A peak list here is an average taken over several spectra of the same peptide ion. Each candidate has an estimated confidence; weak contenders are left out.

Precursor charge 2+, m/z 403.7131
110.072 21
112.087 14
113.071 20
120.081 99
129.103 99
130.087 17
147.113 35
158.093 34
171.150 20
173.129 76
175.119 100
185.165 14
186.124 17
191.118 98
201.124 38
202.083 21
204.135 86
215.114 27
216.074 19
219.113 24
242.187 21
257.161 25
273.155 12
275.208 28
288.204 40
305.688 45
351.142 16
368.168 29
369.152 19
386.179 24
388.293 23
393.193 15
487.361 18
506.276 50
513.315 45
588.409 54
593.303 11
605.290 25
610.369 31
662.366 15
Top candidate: SGGVLMSR
Estimated confidence: almost certain
PTMs: none
Formula: C32H59N11O11S
Explained intensity: 17%
Bonds covered: 5 of 7
Order taken from the database: S1-G2, M6-S7
Peak identities: imm(R-NH3) 112.087 | y1-NH3+ 158.093 | y1+ 175.119 | b3+ 202.083 | y3+ 393.193 | y4+ 506.276 | y6+ 662.366

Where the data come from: The sample under study is from Escherichia coli. How were the ions fragmented? By HCD.